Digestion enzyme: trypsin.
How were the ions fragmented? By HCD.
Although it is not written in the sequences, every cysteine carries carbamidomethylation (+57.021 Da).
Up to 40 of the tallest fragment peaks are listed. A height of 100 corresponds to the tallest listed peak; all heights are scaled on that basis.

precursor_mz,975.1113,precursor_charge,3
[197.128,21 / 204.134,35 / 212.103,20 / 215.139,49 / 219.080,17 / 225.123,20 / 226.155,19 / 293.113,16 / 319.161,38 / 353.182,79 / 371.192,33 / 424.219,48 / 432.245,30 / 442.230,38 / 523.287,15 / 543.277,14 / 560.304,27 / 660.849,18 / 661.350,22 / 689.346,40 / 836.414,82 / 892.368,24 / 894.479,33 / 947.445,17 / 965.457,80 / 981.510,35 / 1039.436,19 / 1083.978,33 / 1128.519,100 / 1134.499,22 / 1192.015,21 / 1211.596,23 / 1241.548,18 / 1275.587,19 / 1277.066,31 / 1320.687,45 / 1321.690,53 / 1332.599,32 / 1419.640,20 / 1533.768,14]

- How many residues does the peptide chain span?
  Number of residues: 25.

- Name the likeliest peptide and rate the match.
  EIQAVDTPKYDEDSGFYEFEQLDGK, 99%

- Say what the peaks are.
  204.134 is y2 | 215.139 is a2 | 225.123 is b2-H2O | 226.155 is internal-PK | 293.113 is internal-YE | 319.161 is y3 | 353.182 is b3-H2O | 371.192 is b3 | 424.219 is b4-H2O | 432.245 is y4 | 442.230 is b4 | 523.287 is b5-H2O | 543.277 is y5-NH3 | 560.304 is y5 | 689.346 is y6 | 836.414 is y7 | 947.445 is y8-H2O | 965.457 is y8 | 1083.978 is y18 2+ | 1128.519 is y9 | 1134.499 is y19 2+ | 1192.015 is y20 2+ | 1241.548 is y21 2+ | 1275.587 is y10 | 1277.066 is y22 2+ | 1332.599 is y11 | 1419.640 is y12